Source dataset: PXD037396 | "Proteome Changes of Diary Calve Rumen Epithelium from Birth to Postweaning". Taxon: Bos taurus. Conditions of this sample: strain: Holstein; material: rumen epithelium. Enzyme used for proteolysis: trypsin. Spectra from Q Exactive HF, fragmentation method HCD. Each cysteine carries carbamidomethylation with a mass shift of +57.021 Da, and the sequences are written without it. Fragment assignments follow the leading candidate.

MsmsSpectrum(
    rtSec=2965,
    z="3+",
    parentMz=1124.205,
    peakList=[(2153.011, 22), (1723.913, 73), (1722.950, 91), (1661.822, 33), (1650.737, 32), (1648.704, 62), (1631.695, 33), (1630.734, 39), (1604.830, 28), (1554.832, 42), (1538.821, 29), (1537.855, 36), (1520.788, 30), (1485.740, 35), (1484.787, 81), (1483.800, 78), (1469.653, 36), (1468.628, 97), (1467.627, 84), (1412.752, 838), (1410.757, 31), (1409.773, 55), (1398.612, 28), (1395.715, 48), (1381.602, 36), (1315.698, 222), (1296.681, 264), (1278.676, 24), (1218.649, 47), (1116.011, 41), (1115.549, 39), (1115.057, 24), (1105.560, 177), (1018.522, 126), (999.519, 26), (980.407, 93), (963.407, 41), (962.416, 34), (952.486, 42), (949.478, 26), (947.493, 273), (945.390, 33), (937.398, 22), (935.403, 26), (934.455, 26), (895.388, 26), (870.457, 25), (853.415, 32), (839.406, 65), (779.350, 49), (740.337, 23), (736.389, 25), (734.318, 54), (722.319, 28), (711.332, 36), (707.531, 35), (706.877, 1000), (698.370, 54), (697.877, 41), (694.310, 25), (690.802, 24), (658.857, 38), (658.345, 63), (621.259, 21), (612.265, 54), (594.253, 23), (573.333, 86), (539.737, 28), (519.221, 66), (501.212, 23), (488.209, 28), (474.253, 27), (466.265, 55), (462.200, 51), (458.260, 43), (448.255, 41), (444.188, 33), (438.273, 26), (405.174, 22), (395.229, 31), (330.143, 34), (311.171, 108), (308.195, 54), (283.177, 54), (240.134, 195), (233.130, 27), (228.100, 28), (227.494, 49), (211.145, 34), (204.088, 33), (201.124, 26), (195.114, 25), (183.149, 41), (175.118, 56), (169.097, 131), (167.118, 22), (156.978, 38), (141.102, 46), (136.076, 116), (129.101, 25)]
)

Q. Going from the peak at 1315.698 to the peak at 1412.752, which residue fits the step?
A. Observed difference: 97.054. Matching residue: proline (P). Residue mass: 97.053.

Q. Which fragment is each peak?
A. 175.118 [y1 +R], 573.333 [y5], 736.389 [y6 +Y], 947.493 [y8 +PN], 474.253 [y8++], 1018.522 [y9 +A], 1105.560 [y10 +S], 1218.649 [y11 +L], 1315.698 [y12 +P], 658.345 [y12++], 1412.752 [y13 +P], 706.877 [y13++], 1483.800 [y14 +A], 1554.832 [y15 +A], 1722.950 [y17 +PA], 405.174 [b4], 519.221 [b5 +N], 779.350 [b7 +PY], 980.407 [b9 +SN], 1398.612 [b13], 1648.704 [b15 +SY], 1395.715 [y13-NH3], 697.877 [y13-H2O++], 698.370 [y13-NH3++], 501.212 [b5-H2O], 962.416 [b9-H2O], 1467.627 [b14-H2O], 1468.628 [b14-NH3], 1631.695 [b15-NH3], 141.102 [PA-CO internal], 167.118 [PP-CO internal], 169.097 [PA internal], 183.149 [PL-CO internal], 195.114 [PP internal], 201.124 [LS internal], 211.145 [PL internal], 240.134 [PAA internal], 308.195 [PPL internal], 311.171 [PAAA internal], 395.229 [PPLS internal], 462.200 [PYSN internal], 466.265 [PPLSA internal], 136.076 [immonium Y]

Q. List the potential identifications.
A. GPYSNPYSNPYSASYPAAAPPLSAPNYPTISR (secure)

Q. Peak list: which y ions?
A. y1, y5, y6, y8, y9, y10, y11, y12, y13, y14, y15 and y17.